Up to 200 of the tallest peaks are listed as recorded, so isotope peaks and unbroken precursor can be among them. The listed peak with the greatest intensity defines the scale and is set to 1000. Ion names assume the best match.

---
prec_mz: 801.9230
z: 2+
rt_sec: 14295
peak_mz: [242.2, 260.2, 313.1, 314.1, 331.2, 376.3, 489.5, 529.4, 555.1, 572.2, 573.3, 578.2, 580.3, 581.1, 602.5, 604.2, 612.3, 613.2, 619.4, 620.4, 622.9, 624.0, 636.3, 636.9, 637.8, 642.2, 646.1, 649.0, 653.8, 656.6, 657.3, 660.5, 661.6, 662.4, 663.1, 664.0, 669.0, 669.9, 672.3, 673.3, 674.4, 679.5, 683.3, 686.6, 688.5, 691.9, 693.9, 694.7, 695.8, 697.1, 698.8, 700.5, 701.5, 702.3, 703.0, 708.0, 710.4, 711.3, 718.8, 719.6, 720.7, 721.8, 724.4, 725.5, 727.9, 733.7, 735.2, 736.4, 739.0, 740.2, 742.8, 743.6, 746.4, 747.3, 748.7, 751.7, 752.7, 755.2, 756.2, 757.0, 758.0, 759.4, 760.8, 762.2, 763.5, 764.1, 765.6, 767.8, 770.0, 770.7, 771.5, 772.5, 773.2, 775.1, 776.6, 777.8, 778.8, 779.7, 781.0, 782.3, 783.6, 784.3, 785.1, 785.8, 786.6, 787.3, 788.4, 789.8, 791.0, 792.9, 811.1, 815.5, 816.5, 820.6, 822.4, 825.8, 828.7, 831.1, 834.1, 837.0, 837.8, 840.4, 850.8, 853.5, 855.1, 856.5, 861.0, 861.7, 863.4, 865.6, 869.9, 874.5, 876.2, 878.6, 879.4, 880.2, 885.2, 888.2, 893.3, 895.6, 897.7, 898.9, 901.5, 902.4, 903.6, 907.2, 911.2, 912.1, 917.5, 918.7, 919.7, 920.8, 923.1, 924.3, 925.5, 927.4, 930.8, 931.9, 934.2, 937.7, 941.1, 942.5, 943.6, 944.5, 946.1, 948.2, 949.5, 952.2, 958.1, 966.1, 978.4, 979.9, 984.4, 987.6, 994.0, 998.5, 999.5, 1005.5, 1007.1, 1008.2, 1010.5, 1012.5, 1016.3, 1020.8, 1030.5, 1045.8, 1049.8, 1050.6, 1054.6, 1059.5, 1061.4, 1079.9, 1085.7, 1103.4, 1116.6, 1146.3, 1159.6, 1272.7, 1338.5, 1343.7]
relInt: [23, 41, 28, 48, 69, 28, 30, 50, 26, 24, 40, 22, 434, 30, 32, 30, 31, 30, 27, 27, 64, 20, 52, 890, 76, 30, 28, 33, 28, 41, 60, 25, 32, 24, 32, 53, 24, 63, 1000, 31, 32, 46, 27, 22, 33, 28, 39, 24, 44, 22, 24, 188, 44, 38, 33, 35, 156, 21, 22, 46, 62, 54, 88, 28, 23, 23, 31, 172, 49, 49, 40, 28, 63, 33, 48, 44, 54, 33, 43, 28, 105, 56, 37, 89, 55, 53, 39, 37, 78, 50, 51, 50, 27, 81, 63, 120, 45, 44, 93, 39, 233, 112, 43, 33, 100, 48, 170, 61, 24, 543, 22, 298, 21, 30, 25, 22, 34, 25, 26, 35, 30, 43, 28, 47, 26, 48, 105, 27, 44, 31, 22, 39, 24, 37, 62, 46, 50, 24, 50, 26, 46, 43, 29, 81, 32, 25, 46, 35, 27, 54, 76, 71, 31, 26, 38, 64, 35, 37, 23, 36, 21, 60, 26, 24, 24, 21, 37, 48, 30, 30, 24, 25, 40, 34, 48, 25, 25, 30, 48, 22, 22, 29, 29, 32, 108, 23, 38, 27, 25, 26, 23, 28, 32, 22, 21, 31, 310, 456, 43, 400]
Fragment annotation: 260.2 [y2 +QL]; 573.3 [y5 +EIA]; 788.4 [y7 +SQ]; 815.5 [b5]; 902.4 [b6 +S]; 1030.5 [b7 +Q]; 1159.6 [b8 +E]; 1272.7 [b9 +I]; 1343.7 [b10 +A]; 998.5 [y9-H2O]; 674.4 [a4]; 792.9 [prec-H2O 2+]; 816.5 [b5 M+1]
Assignment: [TMT6plex]-ELDDISQEIAQL
Probability: 99%
Close rivals: none
PTMs: a TMT 6/10/11-plex tag on the N-terminus
Calculated mass: 1601.8351 Da
Precursor error: -2.3 ppm
Explained intensity: 20%
Bond coverage: 6 of 11
Protein match: Epidermal growth factor receptor substrate 15-like 1 (Eps15l1, A0A8I6A726)
Protein's organism: Rattus norvegicus
Precursor neutral mass: 1601.831 Da

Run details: Sampled organism(s): Rattus norvegicus. Recorded for this sample: strain: Han Wistar (RjHan:WI); time: 12 weeks on diet; diet: CDAA and CSAA animals mixed in one TMT plex. Peptides were produced with trypsin as the protease. Measured on Orbitrap Fusion Lumos (CID). The fragment scans are low resolution (about ±0.5 m/z).